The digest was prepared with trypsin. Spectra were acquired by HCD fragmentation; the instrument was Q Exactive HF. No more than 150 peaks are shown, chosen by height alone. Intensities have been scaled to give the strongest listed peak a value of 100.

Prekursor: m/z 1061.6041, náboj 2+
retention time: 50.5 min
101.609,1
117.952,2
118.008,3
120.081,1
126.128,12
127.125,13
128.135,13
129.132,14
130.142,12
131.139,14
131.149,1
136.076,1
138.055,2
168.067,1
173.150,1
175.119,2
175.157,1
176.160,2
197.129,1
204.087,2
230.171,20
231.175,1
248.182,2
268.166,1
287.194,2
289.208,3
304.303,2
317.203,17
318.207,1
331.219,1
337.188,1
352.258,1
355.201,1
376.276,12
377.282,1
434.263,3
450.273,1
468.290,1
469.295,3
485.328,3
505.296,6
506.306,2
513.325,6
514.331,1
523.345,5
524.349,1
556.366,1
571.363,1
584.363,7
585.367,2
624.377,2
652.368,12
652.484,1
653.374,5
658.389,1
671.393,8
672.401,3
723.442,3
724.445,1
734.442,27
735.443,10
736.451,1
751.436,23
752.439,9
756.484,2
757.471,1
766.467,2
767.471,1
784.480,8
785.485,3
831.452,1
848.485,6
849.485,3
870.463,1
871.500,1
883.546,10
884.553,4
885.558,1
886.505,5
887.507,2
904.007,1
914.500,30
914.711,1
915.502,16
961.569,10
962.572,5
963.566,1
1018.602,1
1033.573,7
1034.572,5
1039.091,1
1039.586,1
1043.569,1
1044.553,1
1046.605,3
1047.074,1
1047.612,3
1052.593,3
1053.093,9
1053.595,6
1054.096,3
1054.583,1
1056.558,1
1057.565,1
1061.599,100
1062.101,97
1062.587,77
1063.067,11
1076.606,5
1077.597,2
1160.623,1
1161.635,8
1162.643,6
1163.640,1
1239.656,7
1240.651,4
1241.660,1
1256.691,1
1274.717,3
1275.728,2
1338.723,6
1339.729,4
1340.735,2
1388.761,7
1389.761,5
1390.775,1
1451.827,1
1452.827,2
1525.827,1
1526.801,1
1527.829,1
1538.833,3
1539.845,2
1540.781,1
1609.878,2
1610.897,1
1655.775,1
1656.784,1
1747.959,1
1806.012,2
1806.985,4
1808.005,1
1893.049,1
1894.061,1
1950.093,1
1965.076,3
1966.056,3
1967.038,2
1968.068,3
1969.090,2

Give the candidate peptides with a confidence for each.
[+229.1629]-SPVASIVYDLNPNFK[+229.1629]
Estimated probability: 0.99

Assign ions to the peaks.
imm(F) 120.081
reporter ion 126.128
reporter ion 127.125
reporter ion 128.135
reporter ion 129.132
reporter ion 130.142
reporter ion 131.139
reporter ion 131.149
imm(Y) 136.076
internal PV 197.129
tag ion 230.171
tag ion isotope 231.175
internal PVA 268.166
a1 289.208
b1 317.203
b1 isotope 318.207
internal PVAS 355.201
y1 376.276
y1 isotope 377.282
a3 485.328
b3 513.325
b3 isotope 514.331
y2 523.345
y2 isotope 524.349
a4 556.366
b4 584.363
b4 isotope 585.367
b5 671.393
b5 isotope 672.401
y4 734.442
y4 isotope 735.443
y4 2nd isotope 736.451
a6 756.484
b6-H2O 766.467
b6-H2O isotope 767.471
b6 784.480
b6 isotope 785.485
y5-NH3 831.452
y5 848.485
y5 isotope 849.485
b7 883.546
b7 isotope 884.553
b7 2nd isotope 885.558
y6 961.569
y6 isotope 962.572
b8 1046.605
b8 isotope 1047.612
p-H2O^2 1052.593
p-NH3^2 1053.093
p-NH3^2 isotope 1053.595
p-NH3^2 2nd isotope 1054.096
p^2 1061.599
p^2 isotope 1062.101
y7 1076.606
b9 1161.635
b9 isotope 1162.643
b9 2nd isotope 1163.640
y8 1239.656
y8 isotope 1240.651
y8 2nd isotope 1241.660
b10 1274.717
b10 isotope 1275.728
y9 1338.723
y9 isotope 1339.729
y9 2nd isotope 1340.735
b11 1388.761
b11 isotope 1389.761
b11 2nd isotope 1390.775
y10 1451.827
y10 isotope 1452.827
y11 1538.833
y11 isotope 1539.845
y12 1609.878
y14 1806.012

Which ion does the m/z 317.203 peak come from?
At m/z 317.203 the ion is b1, which denotes the first residue (S), charge 1+.